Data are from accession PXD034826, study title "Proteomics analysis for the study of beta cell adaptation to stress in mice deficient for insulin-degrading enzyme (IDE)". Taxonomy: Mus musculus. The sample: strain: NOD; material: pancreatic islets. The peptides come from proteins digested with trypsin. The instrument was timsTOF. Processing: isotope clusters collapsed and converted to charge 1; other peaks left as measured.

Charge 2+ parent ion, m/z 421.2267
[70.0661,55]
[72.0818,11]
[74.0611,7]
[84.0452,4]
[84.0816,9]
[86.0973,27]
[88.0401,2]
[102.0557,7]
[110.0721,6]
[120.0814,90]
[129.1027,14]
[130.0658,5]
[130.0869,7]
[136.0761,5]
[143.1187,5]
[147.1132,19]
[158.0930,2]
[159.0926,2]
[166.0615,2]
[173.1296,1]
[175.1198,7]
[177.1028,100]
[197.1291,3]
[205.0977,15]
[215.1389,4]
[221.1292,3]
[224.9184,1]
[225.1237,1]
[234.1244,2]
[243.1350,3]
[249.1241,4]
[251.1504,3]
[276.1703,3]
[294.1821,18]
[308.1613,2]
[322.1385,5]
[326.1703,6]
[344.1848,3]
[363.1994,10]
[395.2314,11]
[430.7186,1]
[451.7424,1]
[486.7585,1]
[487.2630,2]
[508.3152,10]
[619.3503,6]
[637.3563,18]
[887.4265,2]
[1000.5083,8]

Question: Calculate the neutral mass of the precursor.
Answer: Multiplying (m/z − 1.00728) by 2 gives a neutral mass of 840.439 Da.

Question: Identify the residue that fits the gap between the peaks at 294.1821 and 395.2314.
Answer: The residue mass of threonine (T) is 101.0477, which matches the gap of 101.0493.

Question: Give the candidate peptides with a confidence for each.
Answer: GFELTFK (0.99)

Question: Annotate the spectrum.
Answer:
- y1, 147.1132
- y2, 294.1821
- y3, 395.2314
- y4, 508.3152
- y5, 637.3563
- b2, 205.0977
- y1-H2O, 129.1027
- y1-NH3, 130.0869
- y2-H2O, 276.1703
- y5-H2O, 619.3503
- a2, 177.1028
- int. LT-H2O, 197.1291
- int. LT, 215.1389
- int. TF-CO, 221.1292
- int. EL-H2O, 225.1237
- int. EL, 243.1350
- int. TF, 249.1241
- int. ELT-H2O, 326.1703
- int. ELT, 344.1848
- Imm-T, 74.0611
- Imm-E-H2O, 84.0452
- Imm-K-NH3, 84.0816
- Imm-L/I, 86.0973
- Imm-E, 102.0557
- Imm-F, 120.0814